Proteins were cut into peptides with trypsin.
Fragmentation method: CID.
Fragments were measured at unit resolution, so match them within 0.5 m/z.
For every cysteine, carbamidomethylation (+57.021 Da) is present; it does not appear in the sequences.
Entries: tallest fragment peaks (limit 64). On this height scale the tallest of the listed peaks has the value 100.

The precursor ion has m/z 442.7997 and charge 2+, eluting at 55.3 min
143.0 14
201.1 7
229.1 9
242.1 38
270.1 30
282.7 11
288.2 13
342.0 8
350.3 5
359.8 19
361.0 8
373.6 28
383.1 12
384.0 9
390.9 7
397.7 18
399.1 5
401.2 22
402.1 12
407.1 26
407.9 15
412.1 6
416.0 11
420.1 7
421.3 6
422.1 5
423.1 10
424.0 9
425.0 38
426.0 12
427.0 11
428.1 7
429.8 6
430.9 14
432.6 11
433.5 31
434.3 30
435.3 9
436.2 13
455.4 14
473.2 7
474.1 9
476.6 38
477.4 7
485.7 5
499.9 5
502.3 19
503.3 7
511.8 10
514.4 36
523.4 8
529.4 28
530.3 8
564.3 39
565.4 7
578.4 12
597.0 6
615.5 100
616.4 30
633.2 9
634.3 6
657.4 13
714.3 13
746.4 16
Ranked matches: {"IGVITLLR": "95%"}
Chemical formula: C41H77N11O10; Monoisotopic mass: 883.5855 Da; Share of listed intensity explained: 33%; Bonds covered: 5 of 7; Observed mass: 883.585 Da; Order not fixed by the main ion series: I1-G2, L7-R8
Peak identities: a2 at 143.0, a3 at 242.1, b3 at 270.1, y2 at 288.2, b4 at 383.1, y3 at 401.2, precursor-H2O^2+ at 433.5, y4 at 502.3, y4 isotope at 503.3, y5 at 615.5, y5 isotope at 616.4, y6 at 714.3